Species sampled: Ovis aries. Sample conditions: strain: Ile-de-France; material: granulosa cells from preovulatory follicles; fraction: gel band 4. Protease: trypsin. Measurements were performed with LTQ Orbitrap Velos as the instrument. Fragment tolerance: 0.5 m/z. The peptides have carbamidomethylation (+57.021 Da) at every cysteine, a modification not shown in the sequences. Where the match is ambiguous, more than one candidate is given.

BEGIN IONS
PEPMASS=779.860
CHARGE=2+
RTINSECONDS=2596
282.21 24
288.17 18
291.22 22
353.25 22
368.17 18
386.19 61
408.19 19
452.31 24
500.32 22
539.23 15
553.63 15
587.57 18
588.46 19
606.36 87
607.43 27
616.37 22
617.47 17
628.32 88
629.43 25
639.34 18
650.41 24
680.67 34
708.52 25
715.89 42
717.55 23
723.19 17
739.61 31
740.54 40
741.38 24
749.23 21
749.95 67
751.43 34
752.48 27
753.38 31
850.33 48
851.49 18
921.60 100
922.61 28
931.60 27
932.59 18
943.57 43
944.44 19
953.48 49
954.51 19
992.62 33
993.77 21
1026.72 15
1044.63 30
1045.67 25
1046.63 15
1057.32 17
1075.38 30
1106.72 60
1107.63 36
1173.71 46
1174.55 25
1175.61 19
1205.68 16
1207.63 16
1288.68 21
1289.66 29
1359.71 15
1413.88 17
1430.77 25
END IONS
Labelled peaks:
291.22 → y3 +SGK
606.36 → y6 +PFA
943.57 → y8 +WE(na)
1044.63 → y9 +T
1173.71 → y10 +E
587.57 → y10(2+)
1288.68 → y11 +D
1359.71 → y12 +A
680.67 → y12(2+)
1430.77 → y13 +A
715.89 → y13(2+)
386.19 → b4
616.37 → b6 +ET
953.48 → b8 +WE(na)
368.17 → b4-18
588.46 → a6 or y6-18
607.43 → y6 iso1
944.44 → y8 iso1
954.51 → b8 iso1
1045.67 → y9 iso1
1174.55 → y10 iso1
Candidate: KAADETWEPFASGK and a sodium ion in place of a proton (+21.982 Da), position not fixed by the fragments
Match confidence: high, 90%
Alternatives: n/a
Observed mass: 1557.705 Da